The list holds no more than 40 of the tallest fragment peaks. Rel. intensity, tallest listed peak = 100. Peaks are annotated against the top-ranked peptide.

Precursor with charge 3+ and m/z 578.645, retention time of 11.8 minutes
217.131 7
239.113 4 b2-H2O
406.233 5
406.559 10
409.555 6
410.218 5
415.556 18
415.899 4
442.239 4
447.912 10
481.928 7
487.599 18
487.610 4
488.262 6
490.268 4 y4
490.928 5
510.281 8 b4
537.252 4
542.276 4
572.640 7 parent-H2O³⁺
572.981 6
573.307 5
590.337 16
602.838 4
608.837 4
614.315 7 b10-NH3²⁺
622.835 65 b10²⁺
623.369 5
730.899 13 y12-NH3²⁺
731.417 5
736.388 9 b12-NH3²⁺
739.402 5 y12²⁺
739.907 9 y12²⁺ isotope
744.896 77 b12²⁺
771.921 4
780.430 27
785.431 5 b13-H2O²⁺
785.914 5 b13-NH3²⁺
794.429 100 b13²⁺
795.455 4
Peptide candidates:
1. QQPRPRQQPQPFVQ (90%)
PTMs: none
Formula: C76H120N26O21
Theoretical neutral mass: 1732.9121 Da
Cleavages seen: 5 of 13
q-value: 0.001
Precursor neutral mass: 1732.913 Da

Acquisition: Source organism: Mus musculus. Conditions of this sample: material: kidney; extract: endogenous peptide extract. Note that the peptides were measured with no protease digestion. The measurements were made on timsTOF HT.